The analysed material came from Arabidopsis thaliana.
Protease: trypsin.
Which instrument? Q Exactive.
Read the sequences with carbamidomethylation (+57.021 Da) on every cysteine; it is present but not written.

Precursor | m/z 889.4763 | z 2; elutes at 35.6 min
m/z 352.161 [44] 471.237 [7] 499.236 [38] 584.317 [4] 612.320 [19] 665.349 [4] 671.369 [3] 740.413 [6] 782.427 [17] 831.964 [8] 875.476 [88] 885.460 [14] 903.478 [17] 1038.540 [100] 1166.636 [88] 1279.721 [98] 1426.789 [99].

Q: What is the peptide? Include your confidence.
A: DVHFLKYPIYVGGNR, 0.99

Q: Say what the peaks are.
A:
| m/z | ion |
|---|---|
| 1038.54 | y9 |
| 1426.79 | y12 |
| 1279.72 | y11 |
| 875.48 | y8 |
| 1166.64 | y10 |
| 352.16 | b3 |
| 499.24 | b4 |
| 612.32 | b5 |
| 782.43 | y13++ |
| 903.48 | b7 |
| 885.46 | b7-H2O |
| 831.96 | y14++ |
| 471.24 | a4 |
| 740.41 | b6 |
| 584.32 | a5 |

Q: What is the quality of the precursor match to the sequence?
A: The theoretical value, m/z 889.4728, yields a relative error of +3.9 ppm.

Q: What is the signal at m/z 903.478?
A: The peak at m/z 903.478 belongs to b7, i.e. the first 7 residues (DVHFLKY), charge 1+.